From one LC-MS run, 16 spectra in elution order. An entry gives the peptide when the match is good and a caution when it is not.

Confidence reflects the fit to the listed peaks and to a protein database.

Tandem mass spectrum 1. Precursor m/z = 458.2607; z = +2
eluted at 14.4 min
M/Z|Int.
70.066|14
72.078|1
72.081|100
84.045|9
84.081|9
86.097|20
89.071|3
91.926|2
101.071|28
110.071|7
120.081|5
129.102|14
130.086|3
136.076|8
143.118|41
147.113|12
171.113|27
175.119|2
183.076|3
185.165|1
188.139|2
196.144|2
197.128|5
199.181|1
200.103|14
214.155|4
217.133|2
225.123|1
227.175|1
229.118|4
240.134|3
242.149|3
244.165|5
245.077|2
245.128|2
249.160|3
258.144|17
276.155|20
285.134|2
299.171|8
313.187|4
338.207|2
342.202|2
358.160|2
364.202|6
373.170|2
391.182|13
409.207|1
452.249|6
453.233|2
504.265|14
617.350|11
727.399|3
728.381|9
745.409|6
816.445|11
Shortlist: unidentified

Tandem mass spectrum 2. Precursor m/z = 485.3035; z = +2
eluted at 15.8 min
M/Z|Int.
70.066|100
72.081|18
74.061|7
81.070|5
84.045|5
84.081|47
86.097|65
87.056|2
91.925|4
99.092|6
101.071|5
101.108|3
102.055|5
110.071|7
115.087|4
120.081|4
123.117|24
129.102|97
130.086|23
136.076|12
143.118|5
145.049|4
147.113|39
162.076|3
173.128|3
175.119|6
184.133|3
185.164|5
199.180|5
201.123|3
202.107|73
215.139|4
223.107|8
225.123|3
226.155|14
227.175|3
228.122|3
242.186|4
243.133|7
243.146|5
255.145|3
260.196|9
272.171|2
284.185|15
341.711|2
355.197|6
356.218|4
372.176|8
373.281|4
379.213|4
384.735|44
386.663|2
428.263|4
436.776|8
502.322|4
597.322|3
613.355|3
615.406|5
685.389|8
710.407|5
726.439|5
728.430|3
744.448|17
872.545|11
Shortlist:
1) PKELELLK | 0.99
Error: +1.9 ppm; Intensity explained: 60%; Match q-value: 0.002; Organism: Thermoclostridium stercorarium
Assignments: 70.066: Imm-P, 84.045: Imm-E-H2O, 84.081: Imm-K-NH3, 86.097: Imm-L/I, 101.108: Imm-K, 102.055: Imm-E, 129.102: y1-H2O, 130.086: y1-NH3, 147.113: y1, 226.155: b2, 242.186: y2-H2O, 260.196: y2, 355.197: b3, 356.218: LEL internal, 372.176: ELE internal, 373.281: y3, 428.263: y7-NH3^2, 436.776: y7^2, 502.322: y4, 597.322: b5, 615.406: y5, 710.407: b6, 726.439: y6-H2O, 744.448: y6, 872.545: y7

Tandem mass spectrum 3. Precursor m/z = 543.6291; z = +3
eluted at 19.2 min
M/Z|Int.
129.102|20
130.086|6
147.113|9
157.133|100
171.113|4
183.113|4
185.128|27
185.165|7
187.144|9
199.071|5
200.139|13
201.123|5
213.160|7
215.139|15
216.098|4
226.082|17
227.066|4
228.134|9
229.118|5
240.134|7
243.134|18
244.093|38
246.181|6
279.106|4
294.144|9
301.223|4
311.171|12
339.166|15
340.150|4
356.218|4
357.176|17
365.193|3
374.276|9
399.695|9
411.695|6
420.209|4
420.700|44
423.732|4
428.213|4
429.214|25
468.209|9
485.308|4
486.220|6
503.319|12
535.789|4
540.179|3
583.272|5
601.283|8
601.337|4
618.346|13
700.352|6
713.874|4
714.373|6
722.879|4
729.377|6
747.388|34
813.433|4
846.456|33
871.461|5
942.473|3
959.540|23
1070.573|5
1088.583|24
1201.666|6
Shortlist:
1) AIENIELVEDEKVK | 0.99
Error: -0.9 ppm; Intensity explained: 74%; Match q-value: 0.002; Organism: Acetivibrio thermocellus
Assignments: 129.102: y1-H2O, 130.086: y1-NH3, 147.113: y1, 157.133: a2, 185.128: b2, 185.165: LV-CO internal, 200.139: NI-CO internal, 201.123: VE-CO internal, 213.160: LV internal, 215.139: IE-CO internal, 216.098: EN-CO internal, 226.082: EN-H2O internal, 228.134: NI internal, 229.118: VE internal, 243.134: IE internal, 244.093: EN internal, 246.181: y2, 339.166: IEN-H2O internal, 356.218: IEL internal, 357.176: IEN internal, 365.193: y6-H2O^2, 374.276: y3, 423.732: y7^2, 428.213: b4, 485.308: y4-H2O, 486.220: ENIE internal, 503.319: y4, 535.789: y9-H2O^2, 601.337: y10^2, 618.346: y5, 713.874: y12-H2O^2, 714.373: y12-NH3^2, 722.879: y12^2, 729.377: y6-H2O, 747.388: y6, 846.456: y7, 959.540: y8, 1070.573: y9-H2O, 1088.583: y9, 1201.666: y10

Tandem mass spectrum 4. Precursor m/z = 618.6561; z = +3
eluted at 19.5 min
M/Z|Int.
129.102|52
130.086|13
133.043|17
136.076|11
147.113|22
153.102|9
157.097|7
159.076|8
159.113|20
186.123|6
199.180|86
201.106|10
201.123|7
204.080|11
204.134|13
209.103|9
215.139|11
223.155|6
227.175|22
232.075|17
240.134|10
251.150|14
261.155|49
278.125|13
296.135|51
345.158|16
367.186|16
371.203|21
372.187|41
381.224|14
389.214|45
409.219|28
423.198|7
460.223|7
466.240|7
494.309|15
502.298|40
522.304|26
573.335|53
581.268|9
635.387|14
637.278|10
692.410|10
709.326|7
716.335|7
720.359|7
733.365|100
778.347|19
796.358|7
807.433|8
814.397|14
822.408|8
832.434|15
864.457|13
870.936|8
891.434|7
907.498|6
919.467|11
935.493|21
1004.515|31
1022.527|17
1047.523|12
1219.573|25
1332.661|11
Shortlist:
1) IISAHLGN(+0.98)GASVC(+57.02)AIQGGK | 0.99
Error: -0.0 ppm; Intensity explained: 85%; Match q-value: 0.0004; Organism: Coprothermobacter proteolyticus
Assignments: 129.102: y1-H2O, 130.086: y1-NH3, 133.043: Imm-C(cam), 147.113: y1, 159.076: SA internal, 186.123: y2-H2O, 199.180: a2, 201.123: IS internal, 204.080: C(+57.02)A-CO internal, 204.134: y2, 209.103: AH internal, 223.155: HL-CO internal, 227.175: b2, 232.075: C(+57.02)A internal, 251.150: HL internal, 261.155: y3, 278.125: SAH-H2O internal, 296.135: SAH internal, 345.158: C(+57.02)AI internal, 367.186: y7^2, 371.203: y4-H2O, 372.187: y4-NH3, 389.214: y4, 409.219: ISAH internal, 423.198: HLGN(+0.98) internal, 494.309: a5, 502.298: y5, 522.304: b5, 573.335: y6, 635.387: b6, 692.410: b7, 716.335: y7-NH3, 733.365: y7, 807.433: b8, 814.397: y17^2, 832.434: y8, 864.457: b9, 870.936: y18^2, 907.498: a10, 919.467: y9, 935.493: b10, 1004.515: b11-H2O, 1022.527: b11, 1047.523: y11, 1219.573: y13, 1332.661: y14

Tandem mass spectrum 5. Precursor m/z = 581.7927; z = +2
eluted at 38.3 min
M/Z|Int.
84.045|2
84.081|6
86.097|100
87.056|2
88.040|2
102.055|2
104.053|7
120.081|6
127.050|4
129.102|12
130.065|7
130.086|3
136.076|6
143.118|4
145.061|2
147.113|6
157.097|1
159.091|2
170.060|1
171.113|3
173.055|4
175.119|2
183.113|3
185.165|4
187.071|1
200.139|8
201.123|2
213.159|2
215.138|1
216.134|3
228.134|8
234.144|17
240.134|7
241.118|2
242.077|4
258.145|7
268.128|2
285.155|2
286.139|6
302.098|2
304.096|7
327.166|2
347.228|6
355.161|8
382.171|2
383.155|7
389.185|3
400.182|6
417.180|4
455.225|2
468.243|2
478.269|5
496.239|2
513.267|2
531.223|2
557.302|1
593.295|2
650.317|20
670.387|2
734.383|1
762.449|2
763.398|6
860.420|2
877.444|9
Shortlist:
1) N(+0.98)GINIGDMISK | 0.98
Error: +0.8 ppm; Intensity explained: 78%; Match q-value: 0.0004; Organism: Acetivibrio thermocellus
Assignments: 84.081: Imm-K-NH3, 86.097: Imm-L/I, 87.056: Imm-N, 88.040: a1, 104.053: Imm-M, 129.102: y1-H2O, 130.086: y1-NH3, 143.118: GI-CO internal, 145.061: a2, 147.113: y1, 171.113: GI internal, 173.055: b2, 183.113: IS-H2O internal, 200.139: IN-CO internal, 201.123: IS internal, 216.134: y2-H2O, 228.134: IN internal, 234.144: y2, 258.145: a3, 268.128: b3-H2O, 285.155: GIN internal, 286.139: b3, 304.096: GDM internal, 347.228: y3, 382.171: b4-H2O, 383.155: b4-NH3, 400.182: b4, 417.180: IGDM internal, 478.269: y4, 496.239: b5-NH3, 513.267: b5, 593.295: y5, 650.317: y6, 763.398: y7, 860.420: y8-NH3, 877.444: y8

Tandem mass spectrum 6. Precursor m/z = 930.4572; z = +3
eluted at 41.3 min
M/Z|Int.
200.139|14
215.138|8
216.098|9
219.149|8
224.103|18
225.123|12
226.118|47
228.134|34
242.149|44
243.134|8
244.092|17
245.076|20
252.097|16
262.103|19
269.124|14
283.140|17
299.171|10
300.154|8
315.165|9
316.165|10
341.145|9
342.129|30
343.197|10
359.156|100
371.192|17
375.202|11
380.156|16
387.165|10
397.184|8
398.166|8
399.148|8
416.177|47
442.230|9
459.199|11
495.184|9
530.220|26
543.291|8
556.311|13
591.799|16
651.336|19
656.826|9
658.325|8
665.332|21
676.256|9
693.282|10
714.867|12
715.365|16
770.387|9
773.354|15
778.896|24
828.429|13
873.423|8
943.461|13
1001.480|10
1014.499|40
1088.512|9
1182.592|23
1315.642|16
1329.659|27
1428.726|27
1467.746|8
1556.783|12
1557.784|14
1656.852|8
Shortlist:
1) LQTNVYSHAPAFVQVAGIEAYNGPQD | 0.99
Error: +1.5 ppm; Intensity explained: 82%; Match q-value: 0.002; Organism: Coprothermobacter proteolyticus
Assignments: 200.139: VQ-CO internal, 215.138: IE-CO internal, 216.098: TN internal, 225.123: b2-NH3, 226.118: PQ internal, 228.134: VQ internal, 242.149: b2, 243.134: IE internal, 244.092: y2-H2O, 245.076: y2-NH3, 262.103: y2, 269.124: NGP internal, 283.140: GPQ internal, 299.171: QVA internal, 300.154: GIE internal, 315.165: TNV internal, 316.165: PAF internal, 341.145: y3-H2O, 342.129: y3-NH3, 343.197: b3, 359.156: y3, 371.192: AGIE internal, 375.202: FVQ internal, 397.184: NGPQ internal, 398.166: y4-H2O, 399.148: y4-NH3, 416.177: y4, 459.199: YSHA internal, 530.220: y5, 543.291: PAFVQ internal, 556.311: b5, 591.799: b11^2, 665.332: b12^2, 676.256: y6-NH3, 693.282: y6, 714.867: b13^2, 715.365: b13^2 iso1, 770.387: b14-NH3^2, 778.896: b14^2, 828.429: b15^2, 943.461: b8, 1014.499: b9, 1182.592: b11, 1329.659: b12, 1428.726: b13, 1556.783: b14, 1557.784: b14 iso1

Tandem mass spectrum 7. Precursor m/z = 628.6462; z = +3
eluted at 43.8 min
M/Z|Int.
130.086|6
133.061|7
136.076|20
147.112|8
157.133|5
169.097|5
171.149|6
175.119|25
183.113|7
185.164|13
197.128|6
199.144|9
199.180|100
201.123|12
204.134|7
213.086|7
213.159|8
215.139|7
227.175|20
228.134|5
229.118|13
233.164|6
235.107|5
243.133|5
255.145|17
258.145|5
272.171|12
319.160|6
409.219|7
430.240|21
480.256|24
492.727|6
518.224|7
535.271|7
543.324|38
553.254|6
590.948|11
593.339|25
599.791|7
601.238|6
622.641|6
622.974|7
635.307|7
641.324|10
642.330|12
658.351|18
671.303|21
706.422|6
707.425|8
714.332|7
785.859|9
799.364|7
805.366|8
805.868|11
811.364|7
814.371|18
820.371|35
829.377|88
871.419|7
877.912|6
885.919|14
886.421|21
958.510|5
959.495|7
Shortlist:
1) LISGSFGGINLEDISAPR plus a calcium ion in place of two protons (+37.947 Da), site not determined | 0.35
2) LLSGSFGGINLEDISAPR with a calcium ion in place of two protons (+37.947 Da); the site is not settled | 0.05
The I/L forms fit the peaks equally well.
Assignments for the first candidate: 169.097: AP internal, 175.119: y1, 183.113: IS-H2O internal, 199.180: a2, 201.123: IS internal, 227.175: b2, 228.134: IN internal, 229.118: DI internal, 235.107: SF internal, 255.145: y2-NH3, 258.145: ISG internal, 272.171: y2, 430.240: y4, 518.224: y9-NH3^2, 543.324: y5, 553.254: y16^3, 590.948: y17^3, 622.641: p-H2O^3, 622.974: p-H2O^3 iso1, 641.324: y6-NH3, 658.351: y6, 785.859: y15^2, 820.371: y16-H2O^2, 829.377: y16^2, 885.919: y17^2, 886.421: y17^2 iso1

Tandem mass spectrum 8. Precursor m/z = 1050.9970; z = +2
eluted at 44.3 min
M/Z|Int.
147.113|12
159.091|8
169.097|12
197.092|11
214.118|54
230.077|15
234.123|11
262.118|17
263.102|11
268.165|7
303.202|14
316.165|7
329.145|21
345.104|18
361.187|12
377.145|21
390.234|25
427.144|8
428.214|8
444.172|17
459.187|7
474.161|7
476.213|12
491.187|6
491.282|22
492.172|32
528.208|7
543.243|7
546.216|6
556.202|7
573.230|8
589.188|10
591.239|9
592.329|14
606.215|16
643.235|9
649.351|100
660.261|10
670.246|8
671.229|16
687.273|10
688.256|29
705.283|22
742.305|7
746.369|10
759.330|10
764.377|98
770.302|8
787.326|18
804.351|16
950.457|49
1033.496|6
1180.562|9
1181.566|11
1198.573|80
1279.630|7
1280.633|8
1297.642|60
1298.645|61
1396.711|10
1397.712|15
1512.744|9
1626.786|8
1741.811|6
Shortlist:
1) VNFDNDVVFTWN(+0.98)GTTSGVK | 0.98
Error: -0.3 ppm; Intensity explained: 83%; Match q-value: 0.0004; Organism: Acetivibrio thermocellus
Assignments: 147.113: y1, 159.091: Imm-W, 197.092: b2-NH3, 214.118: b2, 230.077: DN internal, 234.123: NF-CO internal, 262.118: NF internal, 263.102: FD internal, 303.202: y3, 329.145: NDV internal, 345.104: DND internal, 361.187: b3, 377.145: NFD internal, 390.234: y4, 428.214: NDVV internal, 444.172: DNDV internal, 459.187: b4-NH3, 476.213: b4, 491.187: NFDN internal, 491.282: y5, 492.172: FDND internal, 573.230: b5-NH3, 592.329: y6, 649.351: y7, 687.273: b6-H2O, 688.256: b6-NH3, 705.283: b6, 746.369: y8-H2O, 764.377: y8, 787.326: b7-NH3, 804.351: b7, 950.457: y9, 1033.496: y10-H2O, 1180.562: y11-H2O, 1181.566: y11-H2O iso1, 1198.573: y11, 1279.630: y12-H2O, 1280.633: y12-H2O iso1, 1297.642: y12, 1298.645: y12 iso1, 1396.711: y13, 1397.712: y13 iso1

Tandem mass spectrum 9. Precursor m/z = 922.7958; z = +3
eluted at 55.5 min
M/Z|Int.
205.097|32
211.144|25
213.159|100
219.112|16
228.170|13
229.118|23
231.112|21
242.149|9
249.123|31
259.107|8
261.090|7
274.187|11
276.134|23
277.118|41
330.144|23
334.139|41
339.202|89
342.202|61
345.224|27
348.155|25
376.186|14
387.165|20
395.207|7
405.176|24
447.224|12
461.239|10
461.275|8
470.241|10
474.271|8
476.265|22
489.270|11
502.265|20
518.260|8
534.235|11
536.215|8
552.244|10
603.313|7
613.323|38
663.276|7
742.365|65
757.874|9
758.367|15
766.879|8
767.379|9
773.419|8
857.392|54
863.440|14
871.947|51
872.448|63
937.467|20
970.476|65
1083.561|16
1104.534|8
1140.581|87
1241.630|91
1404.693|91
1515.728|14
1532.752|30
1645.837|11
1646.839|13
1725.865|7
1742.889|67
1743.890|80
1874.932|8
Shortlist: unknown

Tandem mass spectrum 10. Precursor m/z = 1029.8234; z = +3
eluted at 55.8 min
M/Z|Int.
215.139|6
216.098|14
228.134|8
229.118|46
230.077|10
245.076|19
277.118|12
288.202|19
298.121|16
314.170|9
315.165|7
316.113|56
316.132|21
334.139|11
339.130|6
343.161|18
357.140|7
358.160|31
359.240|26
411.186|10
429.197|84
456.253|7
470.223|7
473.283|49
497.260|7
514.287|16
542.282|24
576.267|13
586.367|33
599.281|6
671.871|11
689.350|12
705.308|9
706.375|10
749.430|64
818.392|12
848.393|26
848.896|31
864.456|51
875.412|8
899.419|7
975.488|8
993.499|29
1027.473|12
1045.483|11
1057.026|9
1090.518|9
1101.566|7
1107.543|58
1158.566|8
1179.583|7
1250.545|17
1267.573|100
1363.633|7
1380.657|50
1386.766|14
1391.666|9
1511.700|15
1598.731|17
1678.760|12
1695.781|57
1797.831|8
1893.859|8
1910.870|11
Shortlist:
1) LDEAIFEGSTINTPSMLC(+57.02)NEDYLNALR via the M+1 peak | 0.99
Intensity explained: 87%; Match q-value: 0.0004; Organism: Acetivibrio thermocellus
Assignments: 215.139: TI internal, 216.098: NT internal, 228.134: IN internal, 229.118: b2, 245.076: DE internal, 277.118: FE internal, 288.202: y2, 298.121: PSM-H2O internal, 314.170: EAI internal, 316.113: DEA internal, 316.132: PSM internal, 334.139: FEG internal, 358.160: b3, 359.240: y3, 411.186: b4-H2O, 429.197: b4, 456.253: y4-NH3, 473.283: y4, 514.287: a5, 542.282: b5, 586.367: y5, 689.350: b6, 749.430: y6, 818.392: b7, 848.393: y14^2, 848.896: y14^2 iso1, 864.456: y7, 875.412: b8, 975.488: y8-H2O, 993.499: y8, 1045.483: b10-H2O, 1090.518: y9-NH3, 1107.543: y9, 1158.566: b11-H2O, 1250.545: y10-NH3, 1267.573: y10, 1363.633: y11-NH3, 1380.657: y11, 1391.666: b13, 1511.700: y12, 1598.731: y13, 1678.760: y14-NH3, 1695.781: y14, 1893.859: y16-NH3, 1910.870: y16

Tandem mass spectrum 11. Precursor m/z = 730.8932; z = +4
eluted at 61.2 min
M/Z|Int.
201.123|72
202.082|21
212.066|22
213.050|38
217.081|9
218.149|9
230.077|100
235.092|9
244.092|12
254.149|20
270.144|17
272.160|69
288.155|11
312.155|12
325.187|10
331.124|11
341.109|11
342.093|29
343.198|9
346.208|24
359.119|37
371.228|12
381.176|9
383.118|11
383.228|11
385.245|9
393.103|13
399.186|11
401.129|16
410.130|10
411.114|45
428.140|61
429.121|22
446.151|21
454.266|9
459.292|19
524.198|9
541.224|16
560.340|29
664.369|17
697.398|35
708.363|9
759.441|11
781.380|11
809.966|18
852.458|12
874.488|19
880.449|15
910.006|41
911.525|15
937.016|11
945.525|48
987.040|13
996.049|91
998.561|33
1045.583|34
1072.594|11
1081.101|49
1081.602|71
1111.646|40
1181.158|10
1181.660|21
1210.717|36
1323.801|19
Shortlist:
1) DNESISIAVTAAETGHLVLSTLHTLGAAK via the M+1 peak | 0.99
Intensity explained: 85%; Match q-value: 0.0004; Organism: Acetivibrio thermocellus
Assignments: 201.123: y2-NH3, 202.082: a2, 212.066: b2-H2O, 213.050: b2-NH3, 217.081: ES internal, 218.149: y2, 230.077: b2, 244.092: NE internal, 270.144: SIS-H2O internal, 272.160: y3-NH3, 288.155: SIS internal, 331.124: a3, 341.109: b3-H2O, 342.093: b3-NH3, 343.198: AVTA internal, 346.208: y4, 359.119: b3, 371.228: SIAV internal, 385.245: ISIA internal, 428.140: b4-H2O, 429.121: b4-NH3, 446.151: b4, 459.292: y5, 541.224: b5-H2O, 560.340: y6, 664.369: y20^3, 697.398: y7, 759.441: y15^2, 809.966: y16^2, 874.488: y17^2, 910.006: y18^2, 911.525: y9, 937.016: y19-NH3^2, 945.525: y19^2, 987.040: y20-H2O^2, 996.049: y20^2, 998.561: y10, 1045.583: y21^2, 1072.594: y22-NH3^2, 1081.101: y22^2, 1081.602: y22^2 iso1, 1111.646: y11, 1181.158: y24^2, 1181.660: y24^2 iso1, 1210.717: y12, 1323.801: y13

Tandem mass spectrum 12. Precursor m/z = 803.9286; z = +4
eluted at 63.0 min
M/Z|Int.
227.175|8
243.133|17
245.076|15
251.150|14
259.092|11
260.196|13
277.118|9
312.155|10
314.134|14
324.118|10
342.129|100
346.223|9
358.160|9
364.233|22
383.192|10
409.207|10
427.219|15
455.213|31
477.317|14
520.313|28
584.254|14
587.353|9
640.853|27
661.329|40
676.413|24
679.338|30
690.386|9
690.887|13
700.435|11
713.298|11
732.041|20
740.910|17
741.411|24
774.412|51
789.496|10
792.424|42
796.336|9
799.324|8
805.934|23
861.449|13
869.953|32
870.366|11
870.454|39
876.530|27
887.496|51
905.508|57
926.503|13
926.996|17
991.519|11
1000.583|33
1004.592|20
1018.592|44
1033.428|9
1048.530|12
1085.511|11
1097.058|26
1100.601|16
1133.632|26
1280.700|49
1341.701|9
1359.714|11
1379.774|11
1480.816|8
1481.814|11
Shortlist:
1) EADIIHILIPDEIQ(+0.98)ETVFEQSIRPYLK via the M+2 peak | 0.90
Intensity explained: 82%; Organism: Methanothermobacter thermautotrophicus
Assignments: 227.175: II internal, 243.133: EI internal, 245.076: DE internal, 251.150: IH internal, 259.092: Q(+0.98)E internal, 260.196: y2, 277.118: FE internal, 324.118: PDE-H2O internal, 342.129: PDE internal, 358.160: DEI internal, 364.233: IIH internal, 455.213: IPDE internal, 477.317: IIHI internal, 520.313: y4, 584.254: PDEIQ(+0.98) internal, 640.853: y10^2, 661.329: b6-H2O, 676.413: y5, 679.338: b6, 690.386: y11^2, 690.887: y11^2 iso1, 713.298: PDEIQ(+0.98)E internal, 740.910: y12^2, 741.411: y12^2 iso1, 774.412: b7-H2O, 789.496: y6, 792.424: b7, 869.953: y14^2, 870.454: y14^2 iso1, 876.530: y7, 887.496: b8-H2O, 905.508: b8, 926.503: y15^2, 1000.583: b9-H2O, 1004.592: y8, 1018.592: b9, 1048.530: y17^2, 1097.058: y18^2, 1133.632: y9, 1280.700: y10, 1341.701: b12-H2O, 1359.714: b12, 1379.774: y11, 1480.816: y12, 1481.814: y12 iso1

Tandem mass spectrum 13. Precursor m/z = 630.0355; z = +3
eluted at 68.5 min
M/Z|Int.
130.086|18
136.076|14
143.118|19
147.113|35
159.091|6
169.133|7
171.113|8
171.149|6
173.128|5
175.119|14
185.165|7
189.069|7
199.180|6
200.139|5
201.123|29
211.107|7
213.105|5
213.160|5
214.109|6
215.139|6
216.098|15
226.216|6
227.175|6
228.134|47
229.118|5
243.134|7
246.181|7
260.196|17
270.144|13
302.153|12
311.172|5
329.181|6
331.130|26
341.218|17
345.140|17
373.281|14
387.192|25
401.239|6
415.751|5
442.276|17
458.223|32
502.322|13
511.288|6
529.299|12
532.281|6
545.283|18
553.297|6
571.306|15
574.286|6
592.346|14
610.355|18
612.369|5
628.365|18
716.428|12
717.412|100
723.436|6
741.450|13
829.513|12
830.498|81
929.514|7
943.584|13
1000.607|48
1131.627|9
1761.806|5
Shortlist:
1) VQLSTVLM(+15.99)GIISQQ(+0.98)LIK | 0.95
Error: +5.1 ppm; Intensity explained: 70%; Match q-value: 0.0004; Organism: Acetivibrio thermocellus
Assignments: 130.086: y1-NH3, 143.118: GI-CO internal, 147.113: y1, 171.113: GI internal, 173.128: LS-CO internal, 185.165: VL-CO internal, 199.180: II-CO internal, 200.139: a2, 201.123: LS internal, 211.107: b2-NH3, 213.160: VL internal, 215.139: Q(+0.98)L-CO internal, 216.098: SQ internal, 227.175: II internal, 228.134: b2, 243.134: Q(+0.98)L internal, 260.196: y2, 311.172: QLS-H2O internal, 329.181: QLS internal, 341.218: b3, 345.140: SQQ(+0.98) internal, 373.281: y3, 401.239: LSTV internal, 415.751: y7^2, 458.223: ISQQ(+0.98) internal, 502.322: y4, 511.288: b5-H2O, 529.299: b5, 610.355: b6-H2O, 628.365: b6, 717.412: y6, 723.436: b7-H2O, 741.450: b7, 830.498: y7, 943.584: y8, 1000.607: y9

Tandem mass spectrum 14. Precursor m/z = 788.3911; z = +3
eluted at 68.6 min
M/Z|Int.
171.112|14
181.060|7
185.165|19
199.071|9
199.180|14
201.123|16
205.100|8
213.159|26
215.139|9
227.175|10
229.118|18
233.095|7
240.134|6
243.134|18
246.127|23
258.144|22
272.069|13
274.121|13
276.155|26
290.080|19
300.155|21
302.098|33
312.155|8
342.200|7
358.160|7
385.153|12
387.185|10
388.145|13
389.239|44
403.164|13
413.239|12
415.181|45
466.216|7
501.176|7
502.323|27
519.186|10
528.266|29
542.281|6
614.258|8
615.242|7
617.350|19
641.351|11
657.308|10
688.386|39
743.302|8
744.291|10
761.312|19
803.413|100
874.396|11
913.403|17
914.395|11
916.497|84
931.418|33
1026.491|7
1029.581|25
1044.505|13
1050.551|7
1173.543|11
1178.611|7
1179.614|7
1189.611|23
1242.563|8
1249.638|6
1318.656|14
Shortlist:
1) MTGNDLELGIEC(+57.02)LIDADILEK via the M+1 peak | 0.99
Intensity explained: 84%; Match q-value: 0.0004; Organism: Acetivibrio thermocellus
Assignments: 171.112: LG internal, 199.180: LI-CO internal, 201.123: DL-CO internal, 205.100: a2, 215.139: LE-CO internal, 227.175: LI internal, 229.118: DL internal, 233.095: b2, 243.134: LE internal, 246.127: C(+57.02)L-CO internal, 258.144: y2-H2O, 272.069: EC(+57.02)-H2O internal, 274.121: C(+57.02)L internal, 276.155: y2, 290.080: EC(+57.02) internal, 300.155: ELG internal, 302.098: DAD internal, 342.200: LID internal, 358.160: DLE internal, 385.153: IEC(+57.02)-H2O internal, 388.145: TGND internal, 389.239: y3, 403.164: IEC(+57.02) internal, 413.239: LELG internal, 415.181: IDAD internal, 501.176: b5-H2O, 502.323: y4, 519.186: b5, 614.258: b6-H2O, 615.242: b6-NH3, 617.350: y5, 688.386: y6, 743.302: b7-H2O, 744.291: b7-NH3, 761.312: b7, 803.413: y7, 874.396: b8, 913.403: b9-H2O, 914.395: b9-NH3, 916.497: y8, 931.418: b9, 1026.491: b10-H2O, 1029.581: y9, 1044.505: b10, 1173.543: b11, 1189.611: y10, 1318.656: y11

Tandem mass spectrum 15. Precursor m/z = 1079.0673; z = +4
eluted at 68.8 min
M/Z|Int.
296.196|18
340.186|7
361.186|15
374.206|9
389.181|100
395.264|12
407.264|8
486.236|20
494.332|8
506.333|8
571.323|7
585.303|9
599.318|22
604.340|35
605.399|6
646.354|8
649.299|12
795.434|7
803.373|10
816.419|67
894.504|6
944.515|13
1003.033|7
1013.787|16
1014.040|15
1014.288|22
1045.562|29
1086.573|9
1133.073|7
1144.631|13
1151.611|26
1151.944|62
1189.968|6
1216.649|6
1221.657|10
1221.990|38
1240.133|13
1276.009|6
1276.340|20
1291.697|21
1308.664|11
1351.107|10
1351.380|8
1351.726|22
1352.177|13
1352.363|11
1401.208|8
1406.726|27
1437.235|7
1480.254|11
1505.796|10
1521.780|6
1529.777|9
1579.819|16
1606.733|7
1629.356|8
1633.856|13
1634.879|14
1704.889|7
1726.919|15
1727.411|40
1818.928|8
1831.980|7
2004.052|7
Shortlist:
1) LM(+15.99)PQYPIPVVVVSAVSHNVFDALNAGAVDFVTKPDLSTQR via the M+2 peak | 0.55
2) LM(+15.99)PQYPIPVVVVSAVSHN(+0.98)VFDALNAGAVDFVTKPDLSTQR via the M+1 peak | 0.30
The extra dalton could be deamidation or an isotope peak.
Organism: Acetivibrio thermocellus
Assignments for the first candidate: 296.196: PVV internal, 361.186: NVF internal, 374.206: YPI internal, 389.181: PQY internal, 395.264: PVVV internal, 407.264: PIPV internal, 486.236: b4, 494.332: PVVVV internal, 506.333: PIPVV internal, 585.303: b5-CH4SO, 599.318: PQYPI internal, 604.340: y5, 605.399: PIPVVV internal, 646.354: y11^2, 649.299: b5, 795.434: b7-CH4SO, 816.419: y7, 944.515: y8, 1045.562: y9, 1133.073: y21^2, 1144.631: y10, 1151.611: y33^3, 1151.944: y33^3 iso1, 1221.657: y35^3, 1221.990: y35^3 iso1, 1276.009: y36^3, 1276.340: y36^3 iso1, 1291.697: y11, 1401.208: y26^2, 1406.726: y12, 1480.254: y28^2, 1505.796: y13, 1529.777: y29^2, 1633.856: y15, 1704.889: y16, 1726.919: y33^2, 1727.411: y33^2 iso1, 1818.928: y17, 1831.980: y35^2

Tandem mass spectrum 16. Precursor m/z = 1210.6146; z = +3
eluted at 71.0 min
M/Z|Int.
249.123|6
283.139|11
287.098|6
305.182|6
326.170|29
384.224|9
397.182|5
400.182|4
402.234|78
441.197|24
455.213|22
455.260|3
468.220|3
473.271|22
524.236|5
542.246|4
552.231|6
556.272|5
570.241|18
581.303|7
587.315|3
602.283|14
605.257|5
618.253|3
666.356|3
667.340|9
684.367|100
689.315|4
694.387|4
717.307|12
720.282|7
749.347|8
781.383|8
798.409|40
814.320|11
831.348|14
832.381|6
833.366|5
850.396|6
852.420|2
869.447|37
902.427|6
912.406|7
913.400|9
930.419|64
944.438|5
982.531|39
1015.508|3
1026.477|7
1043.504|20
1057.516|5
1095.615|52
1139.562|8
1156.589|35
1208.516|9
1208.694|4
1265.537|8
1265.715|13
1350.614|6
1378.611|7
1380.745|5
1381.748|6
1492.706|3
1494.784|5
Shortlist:
1) LIPLDDEFNVPVEEFFTENDGIILANPNAPTGK via the M+1 peak | 0.90
Intensity explained: 72%; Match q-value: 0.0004; Organism: Acetivibrio thermocellus
Assignments: 249.123: FT internal, 283.139: ANP internal, 287.098: NDG internal, 305.182: y3, 326.170: PLD internal, 384.224: y4-H2O, 397.182: ANPN internal, 400.182: NDGI internal, 402.234: y4, 441.197: PLDD internal, 455.213: PVEE internal, 455.260: y5-H2O, 473.271: y5, 570.241: PLDDE internal, 587.315: y6, 602.283: PVEEF internal, 666.356: y7-H2O, 667.340: y7-NH3, 684.367: y7, 717.307: PLDDEF internal, 749.347: PVEEFF internal, 781.383: y8-NH3, 798.409: y8, 852.420: y9-NH3, 869.447: y9, 982.531: y10, 1057.516: b9, 1095.615: y11, 1139.562: b10-NH3, 1156.589: b10, 1208.694: y12, 1265.715: y13, 1380.745: y14, 1381.748: y14 iso1, 1494.784: y15

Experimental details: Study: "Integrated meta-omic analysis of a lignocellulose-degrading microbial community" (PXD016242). Digestion was done with trypsin. How were the spectra acquired? On Q Exactive, using HCD.